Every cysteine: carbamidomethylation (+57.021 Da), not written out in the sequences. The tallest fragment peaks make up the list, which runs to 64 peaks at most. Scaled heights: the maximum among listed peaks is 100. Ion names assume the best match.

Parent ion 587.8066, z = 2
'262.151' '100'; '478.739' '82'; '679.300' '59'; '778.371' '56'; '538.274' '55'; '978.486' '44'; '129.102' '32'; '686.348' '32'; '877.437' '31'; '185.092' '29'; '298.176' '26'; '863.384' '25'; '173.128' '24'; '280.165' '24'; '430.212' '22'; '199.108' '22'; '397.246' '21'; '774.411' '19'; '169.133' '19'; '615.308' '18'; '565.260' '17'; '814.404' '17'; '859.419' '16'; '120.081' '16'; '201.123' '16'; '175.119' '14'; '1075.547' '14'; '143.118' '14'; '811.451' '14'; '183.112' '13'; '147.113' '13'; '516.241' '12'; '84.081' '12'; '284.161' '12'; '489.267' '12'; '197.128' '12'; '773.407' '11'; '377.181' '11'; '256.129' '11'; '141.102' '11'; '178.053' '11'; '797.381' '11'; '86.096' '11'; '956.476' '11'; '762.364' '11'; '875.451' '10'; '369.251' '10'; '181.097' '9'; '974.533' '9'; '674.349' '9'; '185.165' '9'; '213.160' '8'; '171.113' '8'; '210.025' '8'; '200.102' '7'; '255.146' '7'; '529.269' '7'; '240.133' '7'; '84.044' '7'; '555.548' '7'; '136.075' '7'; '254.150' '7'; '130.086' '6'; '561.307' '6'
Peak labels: 175.119: y1, 262.151: y2, 377.181: y3, 565.260: y5, 679.300: y6, 778.371: y7, 877.437: y8, 978.486: y9, 1075.547: y10, 538.274: y10^2, 197.128: b2, 298.176: b3, 397.246: b4, 859.419: y8-H2O, 529.269: y10-H2O^2, 280.165: b3-H2O, 169.133: a2, 369.251: a4, 171.113: PT-CO internal, 173.128: TV-CO internal, 181.097: PT-H2O internal, 183.112: TV-H2O internal, 199.108: PT internal, 201.123: TV internal
Call: VPTVVNSTN(deam)SR - confident, 99%
Molecular formula: C48H83N15O19
Monoisotopic mass: 1173.5990 Da
Precursor error: -0.3 ppm
Backbone bonds with an ion: 9 of 10
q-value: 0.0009
From protein: MICAL-like protein 2 (Micall2, Q3TN34)
Position in protein: 502-512
Taxon: Mus musculus

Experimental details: Biological source: Mus musculus. Recorded for this sample: material: keratinocytes; genotype: Cre-inducible TurboID-MAP3K1 transgenic. The protein sample was treated with trypsin for digestion. MS instrument: Orbitrap Eclipse | fragmentation: HCD.